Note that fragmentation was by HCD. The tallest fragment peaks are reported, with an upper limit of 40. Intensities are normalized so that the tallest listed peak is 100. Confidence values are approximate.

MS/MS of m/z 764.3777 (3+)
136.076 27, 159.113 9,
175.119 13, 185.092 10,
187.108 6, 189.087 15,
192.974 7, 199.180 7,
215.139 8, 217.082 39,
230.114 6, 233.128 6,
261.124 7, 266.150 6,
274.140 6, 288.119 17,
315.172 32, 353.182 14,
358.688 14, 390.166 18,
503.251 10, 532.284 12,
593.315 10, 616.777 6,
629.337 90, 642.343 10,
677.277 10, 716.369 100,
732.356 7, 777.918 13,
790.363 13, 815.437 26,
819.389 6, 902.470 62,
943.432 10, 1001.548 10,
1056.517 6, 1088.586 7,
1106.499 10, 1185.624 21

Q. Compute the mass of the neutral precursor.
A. The value is 2290.111 Da, the product of (m/z − 1.00728) and 3.

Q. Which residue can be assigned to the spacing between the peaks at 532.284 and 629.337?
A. The gap equals 97.053 and corresponds to proline (P), which has a residue mass of 97.053.

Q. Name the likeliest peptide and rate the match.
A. SEASYELTQPPSVSVSPGQTAR
Probability correct: 0.99

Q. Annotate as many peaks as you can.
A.
Y immonium: 136.08
SV-28 internal: 159.11
y1: 175.12
PS internal: 185.09
SV internal: 187.11
a2: 189.09
LT internal: 215.14
b2: 217.08
TQ internal: 230.11
SVS internal: 274.14
b3: 288.12
y6^2: 315.17
y7^2: 358.69
y5: 532.28
y12^2: 593.32
y6: 629.34
y7: 716.37
y8: 815.44
y9: 902.47
b10: 1106.50
y12: 1185.62

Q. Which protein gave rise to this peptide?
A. Immunoglobulin lambda variable 3-10 (IGLV3-10, A0A075B6K4), residues 17 to 38; number of other genes with the same peptide: 1.

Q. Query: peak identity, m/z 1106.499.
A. m/z 1106.499 corresponds to b10, i.e. the first 10 residues (SEASYELTQP), charge 1+.

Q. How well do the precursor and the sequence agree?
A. By calculation the m/z is 764.3765, which means an error of +1.5 ppm.

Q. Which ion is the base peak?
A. m/z 716.369 is labelled y7, which refers to the last 7 residues (SPGQTAR), charge 1+.